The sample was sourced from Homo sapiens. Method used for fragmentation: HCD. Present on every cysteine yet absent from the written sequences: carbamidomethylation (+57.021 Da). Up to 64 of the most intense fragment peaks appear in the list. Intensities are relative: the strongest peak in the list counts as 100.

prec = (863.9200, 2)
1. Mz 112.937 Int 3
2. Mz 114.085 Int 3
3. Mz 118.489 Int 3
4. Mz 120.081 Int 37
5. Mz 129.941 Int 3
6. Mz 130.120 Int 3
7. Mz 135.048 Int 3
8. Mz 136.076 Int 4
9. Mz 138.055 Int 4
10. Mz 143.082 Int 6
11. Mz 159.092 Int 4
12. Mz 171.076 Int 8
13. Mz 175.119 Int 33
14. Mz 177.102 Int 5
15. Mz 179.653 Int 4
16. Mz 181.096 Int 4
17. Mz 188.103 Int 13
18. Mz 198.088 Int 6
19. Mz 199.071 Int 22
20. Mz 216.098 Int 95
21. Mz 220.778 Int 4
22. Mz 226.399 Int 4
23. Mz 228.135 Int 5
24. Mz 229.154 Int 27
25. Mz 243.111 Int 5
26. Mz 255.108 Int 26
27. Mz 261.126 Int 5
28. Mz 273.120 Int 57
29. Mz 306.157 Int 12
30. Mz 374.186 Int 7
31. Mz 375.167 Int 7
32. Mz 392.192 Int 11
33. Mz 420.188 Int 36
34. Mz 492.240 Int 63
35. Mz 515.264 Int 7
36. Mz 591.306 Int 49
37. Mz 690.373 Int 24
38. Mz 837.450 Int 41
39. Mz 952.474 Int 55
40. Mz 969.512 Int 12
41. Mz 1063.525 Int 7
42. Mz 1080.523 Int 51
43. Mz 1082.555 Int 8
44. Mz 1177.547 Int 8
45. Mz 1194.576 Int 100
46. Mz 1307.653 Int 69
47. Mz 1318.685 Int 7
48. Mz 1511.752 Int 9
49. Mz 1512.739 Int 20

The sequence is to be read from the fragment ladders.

The 2+ precursor at m/z 863.9200 corresponds to a neutral mass of 1725.825 Da.

Stepping through the y ions from the C-terminus, beginning from water plus a proton (19.018):
y1 175.119: +156.101 = R
y2 306.157: +131.038 = M
y3 492.240: +186.083 = W
y4 591.306: +99.066 = V
y5 690.373: +99.067 = V
y6 837.450: +147.077 = F
y7 952.474: +115.024 = D
y8 1080.523: +128.049 = Q
y9 1194.576: +114.053 = N
y10 1307.653: +113.077 = L/I
y12 1511.752: +204.099 = a gap that fits F + G (order open)
The last y ion falls 215.08 short of MH+, which corresponds to a gap that fits N + T, or Q + S (order open)

b ladder, starting at 1.007 for a proton, read from the N-terminus:
b2 216.098: +215.091 = a gap that fits N + T, or Q + S (order open)
b3 273.120: +57.022 = G
b4 420.188: +147.068 = F

That gives {215.091}GFLNQDFVVWMR; these steps do not settle the rest. L = Leu or Ile.

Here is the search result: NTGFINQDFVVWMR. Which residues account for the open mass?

The gap of 215.091 is NT, calculated 215.091.
Whole peptide: calculated 1725.830 Da, measured 1725.825.

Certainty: 99%
Fragment ions: 175.119: y1+; 306.157: y2+; 492.240: y3+; 591.306: y4+; 690.373: y5+; 837.450: y6+; 952.474: y7+; 1080.523: y8+; 1194.576: y9+; 1307.653: y10+; 1511.752: y12+; 216.098: b2+; 273.120: b3+; 420.188: b4+; 1177.547: y9-NH3+; 198.088: b2-H2O+; 199.071: b2-NH3+; 255.108: b3-H2O+; 515.264: b5-H2O+; 188.103: a2+; 392.192: a4+; 228.135: internal-IN; 243.111: internal-NQ; 120.081: Imm-F; 159.092: Imm-W